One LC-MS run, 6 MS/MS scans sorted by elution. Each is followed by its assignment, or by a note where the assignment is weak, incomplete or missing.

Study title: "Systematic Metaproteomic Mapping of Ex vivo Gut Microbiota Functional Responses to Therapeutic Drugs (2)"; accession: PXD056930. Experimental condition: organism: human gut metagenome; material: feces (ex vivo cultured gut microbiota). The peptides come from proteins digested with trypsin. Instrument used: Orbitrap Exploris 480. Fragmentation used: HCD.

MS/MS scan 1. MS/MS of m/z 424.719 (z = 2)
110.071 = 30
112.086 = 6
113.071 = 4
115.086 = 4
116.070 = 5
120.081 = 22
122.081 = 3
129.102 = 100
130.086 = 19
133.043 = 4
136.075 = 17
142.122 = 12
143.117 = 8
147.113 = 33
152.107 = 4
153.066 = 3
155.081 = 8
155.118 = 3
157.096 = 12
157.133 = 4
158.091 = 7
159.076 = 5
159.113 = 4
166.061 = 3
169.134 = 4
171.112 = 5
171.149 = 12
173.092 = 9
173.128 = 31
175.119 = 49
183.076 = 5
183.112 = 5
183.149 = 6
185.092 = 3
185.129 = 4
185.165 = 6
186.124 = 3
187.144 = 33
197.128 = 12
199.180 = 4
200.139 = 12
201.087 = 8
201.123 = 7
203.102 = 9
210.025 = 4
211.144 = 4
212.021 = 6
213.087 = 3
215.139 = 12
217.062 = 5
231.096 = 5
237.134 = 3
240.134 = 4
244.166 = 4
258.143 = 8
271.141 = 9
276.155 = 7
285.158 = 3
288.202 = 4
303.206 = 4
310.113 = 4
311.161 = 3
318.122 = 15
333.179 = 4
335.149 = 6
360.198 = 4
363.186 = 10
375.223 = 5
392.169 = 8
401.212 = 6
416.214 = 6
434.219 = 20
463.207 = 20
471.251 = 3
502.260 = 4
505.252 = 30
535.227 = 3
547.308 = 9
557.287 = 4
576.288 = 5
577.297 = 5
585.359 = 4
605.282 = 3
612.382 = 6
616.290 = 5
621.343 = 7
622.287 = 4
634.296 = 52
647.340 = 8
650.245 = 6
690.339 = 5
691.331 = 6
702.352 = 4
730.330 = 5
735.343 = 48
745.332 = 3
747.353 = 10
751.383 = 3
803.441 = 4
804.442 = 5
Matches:
- VGNIAGC[Carbamidomethyl]R as its M+2 isotope (confidence 98%)
Calculated mass: 845.4178 Da; Observed mass: 847.423 Da (M+2 peak)
Peak assignments:
| m/z | ion |
|---|---|
| 112.086 | imm. R-NH3 |
| 129.102 | a2 |
| 133.043 | imm. C(cam) |
| 157.096 | b2 |
| 158.091 | y1-NH3 |
| 175.119 | y1 |
| 271.141 | b3 |
| 318.122 | y2-NH3 |
| 335.149 | y2 |
| 392.169 | y3 |
| 463.207 | y4 |
| 576.288 | y5 |
| 577.297 | y5 M+1 |
| 690.339 | y6 |
| 730.330 | y7-NH3 |
| 747.353 | y7 |
Looks chimeric with: ITEAVC[Carbamidomethyl]R (2+, m/z 424.72): b2 215.139, y3 434.219, y4 505.252, y5 634.296, y6 735.343

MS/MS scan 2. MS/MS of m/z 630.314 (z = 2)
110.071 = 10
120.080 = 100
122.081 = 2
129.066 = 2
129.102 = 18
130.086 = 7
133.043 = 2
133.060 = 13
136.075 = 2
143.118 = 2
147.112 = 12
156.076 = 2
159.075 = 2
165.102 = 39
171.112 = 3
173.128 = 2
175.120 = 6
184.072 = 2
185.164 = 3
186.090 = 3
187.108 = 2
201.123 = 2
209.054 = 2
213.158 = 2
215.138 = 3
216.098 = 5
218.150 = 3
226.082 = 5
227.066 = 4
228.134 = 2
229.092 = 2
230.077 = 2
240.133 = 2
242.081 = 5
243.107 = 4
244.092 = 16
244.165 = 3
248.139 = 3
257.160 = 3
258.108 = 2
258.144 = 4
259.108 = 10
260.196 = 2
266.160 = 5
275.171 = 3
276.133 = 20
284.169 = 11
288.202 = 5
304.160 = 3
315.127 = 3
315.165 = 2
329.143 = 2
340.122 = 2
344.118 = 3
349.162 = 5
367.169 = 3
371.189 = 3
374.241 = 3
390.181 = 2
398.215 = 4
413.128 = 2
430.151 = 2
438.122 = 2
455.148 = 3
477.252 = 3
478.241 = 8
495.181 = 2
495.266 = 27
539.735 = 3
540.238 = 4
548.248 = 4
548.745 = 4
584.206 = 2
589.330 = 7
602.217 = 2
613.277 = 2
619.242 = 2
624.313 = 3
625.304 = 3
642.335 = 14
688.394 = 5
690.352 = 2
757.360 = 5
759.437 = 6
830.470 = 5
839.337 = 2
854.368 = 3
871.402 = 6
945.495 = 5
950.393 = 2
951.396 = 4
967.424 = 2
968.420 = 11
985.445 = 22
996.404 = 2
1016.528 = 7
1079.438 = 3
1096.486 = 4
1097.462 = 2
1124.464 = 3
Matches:
- N[Deamidated]QADAAVSQVQK (confidence 70%)
- NQ[Deamidated]ADAAVSQVQK (confidence 30%)
Observed mass: 1258.613 Da
Peak assignments under the best match:
| m/z | ion |
|---|---|
| 129.102 | y1-H2O |
| 130.086 | y1-NH3 |
| 147.112 | y1 |
| 216.098 | a2 |
| 226.082 | b2-H2O |
| 227.066 | b2-NH3 |
| 244.092 | b2 |
| 257.160 | y2-H2O |
| 258.108 | int. ADA |
| 258.144 | y2-NH3 |
| 275.171 | y2 |
| 315.127 | b3 |
| 315.165 | int. VSQ |
| 329.143 | int. ADAA |
| 374.241 | y3 |
| 413.128 | b4-NH3 |
| 430.151 | b4 |
| 589.330 | y5 |
| 688.394 | y6 |
| 759.437 | y7 |
| 830.470 | y8 |
| 945.495 | y9 |
| 968.420 | b10-NH3 |
| 985.445 | b10 |
| 1016.528 | y10 |
| 1096.486 | b11-NH3 |

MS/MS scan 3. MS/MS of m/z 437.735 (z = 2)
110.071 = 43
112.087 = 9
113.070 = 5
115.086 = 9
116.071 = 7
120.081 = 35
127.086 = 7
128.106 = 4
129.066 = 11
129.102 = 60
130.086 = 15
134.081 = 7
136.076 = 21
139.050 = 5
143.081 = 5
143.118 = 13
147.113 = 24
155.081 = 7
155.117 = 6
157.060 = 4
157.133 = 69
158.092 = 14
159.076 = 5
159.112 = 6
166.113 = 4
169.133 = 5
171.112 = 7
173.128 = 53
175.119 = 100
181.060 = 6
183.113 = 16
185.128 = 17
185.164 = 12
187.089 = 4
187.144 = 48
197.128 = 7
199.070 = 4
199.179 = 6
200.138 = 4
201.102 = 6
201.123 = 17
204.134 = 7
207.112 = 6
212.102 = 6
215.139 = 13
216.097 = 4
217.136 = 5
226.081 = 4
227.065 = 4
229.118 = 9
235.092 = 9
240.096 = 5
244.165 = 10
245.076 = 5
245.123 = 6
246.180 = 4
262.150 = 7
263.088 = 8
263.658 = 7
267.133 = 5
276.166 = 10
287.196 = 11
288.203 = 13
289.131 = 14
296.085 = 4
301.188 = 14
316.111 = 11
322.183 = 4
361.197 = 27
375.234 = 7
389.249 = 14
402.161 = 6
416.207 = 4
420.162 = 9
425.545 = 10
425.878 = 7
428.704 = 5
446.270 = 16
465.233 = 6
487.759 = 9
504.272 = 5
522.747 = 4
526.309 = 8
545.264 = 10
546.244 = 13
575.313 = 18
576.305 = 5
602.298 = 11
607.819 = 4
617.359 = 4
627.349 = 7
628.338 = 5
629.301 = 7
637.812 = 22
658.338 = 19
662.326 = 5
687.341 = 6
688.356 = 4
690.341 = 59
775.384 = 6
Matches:
- ALDADTIR (confidence 85%)
- ALDEAISR (confidence 5%)
Calculated mass: 873.4556 Da; Observed mass: 873.455 Da
Peak assignments under the best match:
| m/z | ion |
|---|---|
| 112.087 | imm. R-NH3 |
| 157.133 | a2 |
| 158.092 | y1-NH3 |
| 175.119 | y1 |
| 185.128 | b2 |
| 288.203 | y2 |
| 389.249 | y3 |
| 504.272 | y4 |
| 575.313 | y5 |
| 690.341 | y6 |

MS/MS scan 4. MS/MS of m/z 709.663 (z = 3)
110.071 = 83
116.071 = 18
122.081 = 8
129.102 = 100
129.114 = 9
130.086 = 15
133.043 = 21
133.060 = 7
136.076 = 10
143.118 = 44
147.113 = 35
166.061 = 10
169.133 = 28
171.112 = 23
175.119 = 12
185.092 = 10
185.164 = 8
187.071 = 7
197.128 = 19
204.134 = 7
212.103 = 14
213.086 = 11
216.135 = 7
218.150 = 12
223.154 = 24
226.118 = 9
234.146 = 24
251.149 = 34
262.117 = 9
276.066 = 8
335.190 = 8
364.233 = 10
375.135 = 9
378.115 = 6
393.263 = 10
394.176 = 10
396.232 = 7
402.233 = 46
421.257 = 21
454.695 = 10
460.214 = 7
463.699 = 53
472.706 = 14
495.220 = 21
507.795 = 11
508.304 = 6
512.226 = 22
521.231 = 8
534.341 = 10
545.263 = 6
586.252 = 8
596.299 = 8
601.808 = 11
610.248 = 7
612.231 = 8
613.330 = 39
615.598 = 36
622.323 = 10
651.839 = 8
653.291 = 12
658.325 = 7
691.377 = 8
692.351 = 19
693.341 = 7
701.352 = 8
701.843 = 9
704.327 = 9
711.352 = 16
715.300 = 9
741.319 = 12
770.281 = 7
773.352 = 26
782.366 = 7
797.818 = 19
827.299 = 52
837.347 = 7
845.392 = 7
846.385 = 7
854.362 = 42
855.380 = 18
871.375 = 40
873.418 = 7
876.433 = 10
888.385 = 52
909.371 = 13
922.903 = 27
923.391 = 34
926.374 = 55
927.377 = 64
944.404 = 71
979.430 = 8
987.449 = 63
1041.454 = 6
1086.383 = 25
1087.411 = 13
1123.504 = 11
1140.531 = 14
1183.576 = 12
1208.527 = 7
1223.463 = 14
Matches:
- QTEGRGEADPVVDC[Carbamidomethyl]PNPSAK (confidence 90%)
Calculated mass: 2125.9698 Da; Observed mass: 2125.967 Da
Peak assignments:
| m/z | ion |
|---|---|
| 129.102 | y1-H2O |
| 129.114 | imm. R |
| 130.086 | y1-NH3 |
| 133.043 | imm. C(cam) |
| 147.113 | y1 |
| 212.103 | b2-H2O |
| 213.086 | b2-NH3 |
| 218.150 | y2 |
| 375.135 | int. VDC[Carbamidomethyl] |
| 402.233 | y4 |
| 463.699 | b9-H2O++ |
| 472.706 | b9++ |
| 512.226 | b10-H2O++ |
| 521.231 | b10++ |
| 596.299 | y6-NH3 |
| 613.330 | y6 |
| 741.319 | b7-NH3 |
| 773.352 | y7 |
| 854.362 | b16-H2O++ |
| 888.385 | y8 |
| 927.377 | b9-NH3 |
| 944.404 | b9 |
| 987.449 | y9 |
| 1041.454 | b10 |
| 1123.504 | b11-NH3 |
| 1140.531 | b11 |
| 1183.576 | y11 |

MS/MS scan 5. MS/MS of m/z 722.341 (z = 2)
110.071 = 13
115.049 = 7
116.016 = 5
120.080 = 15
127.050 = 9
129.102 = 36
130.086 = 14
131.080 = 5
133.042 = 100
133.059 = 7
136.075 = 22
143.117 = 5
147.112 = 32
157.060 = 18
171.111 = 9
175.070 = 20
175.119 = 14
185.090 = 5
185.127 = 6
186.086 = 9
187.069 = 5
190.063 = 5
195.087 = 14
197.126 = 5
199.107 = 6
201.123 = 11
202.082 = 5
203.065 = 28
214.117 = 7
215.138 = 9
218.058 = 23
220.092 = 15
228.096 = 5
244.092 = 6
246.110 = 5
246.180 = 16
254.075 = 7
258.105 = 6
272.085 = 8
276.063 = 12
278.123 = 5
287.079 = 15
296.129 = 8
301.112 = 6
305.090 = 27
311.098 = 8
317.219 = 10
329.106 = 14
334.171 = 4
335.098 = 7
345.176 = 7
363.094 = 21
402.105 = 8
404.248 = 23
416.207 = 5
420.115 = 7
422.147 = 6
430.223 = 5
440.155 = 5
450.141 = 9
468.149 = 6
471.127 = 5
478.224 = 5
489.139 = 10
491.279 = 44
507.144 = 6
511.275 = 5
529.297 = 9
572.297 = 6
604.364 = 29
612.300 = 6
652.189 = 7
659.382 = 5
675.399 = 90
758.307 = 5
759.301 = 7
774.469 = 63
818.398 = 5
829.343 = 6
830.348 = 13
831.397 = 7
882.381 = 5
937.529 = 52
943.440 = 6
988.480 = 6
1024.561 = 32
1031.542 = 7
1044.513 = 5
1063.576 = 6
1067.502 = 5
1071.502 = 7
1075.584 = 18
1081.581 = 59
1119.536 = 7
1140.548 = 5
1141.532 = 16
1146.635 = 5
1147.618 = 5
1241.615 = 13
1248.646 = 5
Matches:
- SDC[Carbamidomethyl]GSYVALSSAVK (confidence 99%)
Calculated mass: 1442.6711 Da; Observed mass: 1442.667 Da
Peak assignments:
| m/z | ion |
|---|---|
| 129.102 | y1-H2O |
| 130.086 | y1-NH3 |
| 133.042 | imm. C(cam) |
| 136.075 | imm. Y |
| 143.117 | int. VA-CO |
| 147.112 | y1 |
| 171.111 | int. VA |
| 175.070 | a2 |
| 185.127 | int. AL |
| 190.063 | int. C[Carbamidomethyl]G-CO |
| 201.123 | int. LS |
| 203.065 | b2 |
| 218.058 | int. C[Carbamidomethyl]G |
| 246.180 | y2 |
| 276.063 | int. DC[Carbamidomethyl] |
| 287.079 | int. C[Carbamidomethyl]GS-H2O |
| 305.090 | int. C[Carbamidomethyl]GS |
| 317.219 | y3 |
| 334.171 | int. YVA |
| 335.098 | a3 |
| 345.176 | int. SSAV |
| 363.094 | b3 |
| 402.105 | b4-H2O |
| 404.248 | y4 |
| 420.115 | b4 |
| 468.149 | int. C[Carbamidomethyl]GSY |
| 489.139 | b5-H2O |
| 491.279 | y5 |
| 507.144 | b5 |
| 604.364 | y6 |
| 612.300 | y12-H2O++ |
| 675.399 | y7 |
| 774.469 | y8 |
| 937.529 | y9 |
| 1024.561 | y10 |
| 1063.576 | y11-H2O |
| 1081.581 | y11 |
| 1241.615 | y12 |

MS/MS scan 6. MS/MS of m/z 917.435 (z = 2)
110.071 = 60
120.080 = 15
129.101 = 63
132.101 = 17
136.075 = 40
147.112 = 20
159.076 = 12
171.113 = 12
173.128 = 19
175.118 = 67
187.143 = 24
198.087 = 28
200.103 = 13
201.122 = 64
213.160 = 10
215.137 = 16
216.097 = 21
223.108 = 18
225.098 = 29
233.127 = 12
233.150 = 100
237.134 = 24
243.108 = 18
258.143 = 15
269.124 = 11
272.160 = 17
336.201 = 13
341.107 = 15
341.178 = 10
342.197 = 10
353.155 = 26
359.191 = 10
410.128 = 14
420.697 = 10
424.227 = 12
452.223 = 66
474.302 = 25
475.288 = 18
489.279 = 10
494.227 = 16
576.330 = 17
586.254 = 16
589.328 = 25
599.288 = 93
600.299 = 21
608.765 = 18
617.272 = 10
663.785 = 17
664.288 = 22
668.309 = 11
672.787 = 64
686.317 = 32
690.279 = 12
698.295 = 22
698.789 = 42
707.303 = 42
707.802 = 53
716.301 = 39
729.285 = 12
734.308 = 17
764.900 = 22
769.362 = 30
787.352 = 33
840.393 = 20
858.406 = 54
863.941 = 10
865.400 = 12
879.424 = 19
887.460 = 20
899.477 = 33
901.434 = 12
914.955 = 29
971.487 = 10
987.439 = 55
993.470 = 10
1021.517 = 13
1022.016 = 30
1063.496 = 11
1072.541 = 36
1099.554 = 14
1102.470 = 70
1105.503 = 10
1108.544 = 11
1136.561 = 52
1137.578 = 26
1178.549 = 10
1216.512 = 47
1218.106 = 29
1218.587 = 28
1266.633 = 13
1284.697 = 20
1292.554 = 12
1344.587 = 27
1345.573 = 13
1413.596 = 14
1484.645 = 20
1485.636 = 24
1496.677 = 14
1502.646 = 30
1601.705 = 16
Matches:
- HSQVFSTAEDNQSAVTI (confidence 99%)
Calculated mass: 1832.8541 Da; Observed mass: 1832.855 Da
Peak assignments:
| m/z | ion |
|---|---|
| 110.071 | imm. H |
| 120.080 | imm. F |
| 132.101 | y1 |
| 159.076 | int. SA |
| 171.113 | int. AV |
| 173.128 | int. VT-CO |
| 198.087 | int. SQ-H2O |
| 201.122 | int. VT |
| 215.137 | y2-H2O |
| 216.097 | int. SQ |
| 225.098 | b2 |
| 233.150 | y2 |
| 243.108 | int. NQ |
| 258.143 | int. SAV |
| 272.160 | int. AVT |
| 353.155 | b3 |
| 359.191 | int. SAVT |
| 420.697 | b8-H2O++ |
| 424.227 | a4 |
| 452.223 | b4 |
| 494.227 | b9++ |
| 599.288 | b5 |
| 608.765 | b11++ |
| 663.785 | b12-H2O++ |
| 664.288 | b12-NH3++ |
| 668.309 | b6-H2O |
| 672.787 | b12++ |
| 686.317 | b6 |
| 707.303 | b13-H2O++ |
| 707.802 | b13-NH3++ |
| 716.301 | b13++ |
| 769.362 | b7-H2O |
| 787.352 | b7 |
| 840.393 | b8-H2O |
| 858.406 | b8 |
| 987.439 | b9 |
| 1102.470 | b10 |
| 1216.512 | b11 |
| 1344.587 | b12 |
| 1413.596 | b13-H2O |
| 1484.645 | b14-H2O |
| 1485.636 | b14-NH3 |
| 1502.646 | b14 |
| 1601.705 | b15 |